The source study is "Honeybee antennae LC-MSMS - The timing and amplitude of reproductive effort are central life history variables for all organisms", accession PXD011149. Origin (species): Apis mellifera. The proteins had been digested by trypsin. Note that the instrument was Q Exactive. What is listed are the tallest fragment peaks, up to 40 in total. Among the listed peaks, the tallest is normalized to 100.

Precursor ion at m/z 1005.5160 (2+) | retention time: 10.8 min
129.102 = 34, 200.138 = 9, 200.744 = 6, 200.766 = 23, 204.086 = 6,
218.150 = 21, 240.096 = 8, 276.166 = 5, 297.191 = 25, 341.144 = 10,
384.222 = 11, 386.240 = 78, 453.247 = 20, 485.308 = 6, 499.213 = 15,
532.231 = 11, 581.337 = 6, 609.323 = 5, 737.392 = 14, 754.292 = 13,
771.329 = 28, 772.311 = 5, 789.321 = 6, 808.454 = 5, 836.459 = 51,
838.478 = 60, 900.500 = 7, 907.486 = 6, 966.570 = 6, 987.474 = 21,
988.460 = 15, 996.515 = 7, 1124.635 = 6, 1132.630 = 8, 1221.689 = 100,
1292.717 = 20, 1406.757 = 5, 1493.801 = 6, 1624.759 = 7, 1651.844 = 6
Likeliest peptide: EQTGTSNAPGTKPGAQVPAKA
Probability: 0.99
Calculated mass: 2009.0178 Da
Backbone bonds with an ion: 11 of 20
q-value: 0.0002
Protein: V-type proton ATPase subunit H isoform X1 (409055, A0A7M7GF80)
Taxon: Apis mellifera
Assigned peaks: y2 at 218.150; y4 at 386.240; y5 at 485.308; y9 at 838.478; y10 at 966.570; y12 at 1124.635; y13 at 1221.689; y14 at 1292.717; y15 at 1406.757; y16 at 1493.801; y18 at 1651.844; y2-H2O at 200.138; b2-H2O at 240.096; b3-H2O at 341.144; b5-H2O at 499.213; b8-H2O at 771.329; b8-NH3 at 772.311; precursor-H2O^2 at 996.515; internal PAK at 297.191; internal PGTK at 384.222; internal PGAQV at 453.247